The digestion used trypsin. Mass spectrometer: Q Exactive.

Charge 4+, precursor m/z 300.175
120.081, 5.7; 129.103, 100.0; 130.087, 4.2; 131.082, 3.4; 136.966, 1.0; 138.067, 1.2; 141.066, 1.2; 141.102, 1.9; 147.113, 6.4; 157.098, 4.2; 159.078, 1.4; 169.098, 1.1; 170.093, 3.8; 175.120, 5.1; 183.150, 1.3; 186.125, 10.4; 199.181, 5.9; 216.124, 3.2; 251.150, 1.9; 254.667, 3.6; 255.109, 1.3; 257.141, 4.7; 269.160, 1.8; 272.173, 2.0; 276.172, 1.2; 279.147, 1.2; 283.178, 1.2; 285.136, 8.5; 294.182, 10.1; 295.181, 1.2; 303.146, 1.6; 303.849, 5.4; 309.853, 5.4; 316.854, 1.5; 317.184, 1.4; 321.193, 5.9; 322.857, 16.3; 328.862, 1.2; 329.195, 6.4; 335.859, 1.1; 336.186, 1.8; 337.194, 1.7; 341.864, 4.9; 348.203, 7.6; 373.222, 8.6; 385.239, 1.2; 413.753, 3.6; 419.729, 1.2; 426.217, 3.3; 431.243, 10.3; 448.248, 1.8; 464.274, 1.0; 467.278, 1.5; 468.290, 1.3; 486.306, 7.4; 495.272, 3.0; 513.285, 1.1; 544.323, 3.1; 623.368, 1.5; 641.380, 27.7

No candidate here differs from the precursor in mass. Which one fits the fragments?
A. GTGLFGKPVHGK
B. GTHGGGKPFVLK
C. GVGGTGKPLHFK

The answer is C, GVGGTGKPLHFK. Per candidate, the matched b and y ions number 3 for A, 2 for B and 14 for C.

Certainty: confident, 99%
Matched peaks: {"a2": 129.103, "y5": 641.380, "a3": 186.125, "y3": 431.243, "y2": 294.182, "internal-HF": 285.136, "internal-PLH": 348.203, "y1": 147.113, "y5^2": 321.193, "immonium F": 120.081, "y8^3": 309.853, "internal-HF-CO": 257.141, "b2": 157.098, "y1-NH3": 130.087, "y7^2": 413.753, "internal-GT-CO": 131.082, "y3^2": 216.124, "y4": 544.323, "internal-PLHF": 495.272, "internal-LH": 251.150, "internal-GT": 159.078, "y6^2": 385.239, "y9^3": 328.862, "internal-GT-H2O": 141.066, "y7^3": 276.172, "internal-GKP": 283.178, "y8^2": 464.274}